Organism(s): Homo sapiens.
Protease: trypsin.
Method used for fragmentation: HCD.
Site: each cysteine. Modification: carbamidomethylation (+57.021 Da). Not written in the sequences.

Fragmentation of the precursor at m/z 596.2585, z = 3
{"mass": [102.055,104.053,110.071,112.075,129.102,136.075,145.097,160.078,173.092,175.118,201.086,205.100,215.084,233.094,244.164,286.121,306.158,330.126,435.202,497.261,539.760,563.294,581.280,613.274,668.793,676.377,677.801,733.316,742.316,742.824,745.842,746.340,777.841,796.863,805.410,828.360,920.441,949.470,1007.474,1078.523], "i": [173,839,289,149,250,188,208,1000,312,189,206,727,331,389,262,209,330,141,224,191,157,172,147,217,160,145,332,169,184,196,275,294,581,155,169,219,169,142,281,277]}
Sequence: MTAEEM(+15.99)ASDELKEMR [firm]
Theoretical neutral mass: 1785.7583 Da | Error: -2.6 ppm | Backbone bonds with an ion: 14 of 14 | Protein match: Transcription elongation factor A protein 1 (TCEA1, P23193) | Position in protein: 223-237
Assignments: 175.118: y1; 306.158: y2; 435.202: y3; 563.294: y4; 676.377: y5; 805.410: y6; 920.441: y7; 1007.474: y8; 1078.523: y9; 539.760: y9^2; 613.274: y10^2; 677.801: y11^2; 742.316: y12^2; 777.841: y13^2; 828.360: y14^2; 233.094: b2; 581.280: y10-CH4SO^2; 668.793: y11-H2O^2; 733.316: y12-H2O^2; 745.842: y13-CH4SO^2; 215.084: b2-H2O; 286.121: b3-H2O; 205.100: a2; 145.097: int. TA-CO; 173.092: int. TA; 201.086: int. AE; 330.126: int. AEE; 102.055: imm. E; 104.053: imm. M; 742.824: y12^2 13C; 746.340: y13-CH4SO^2 13C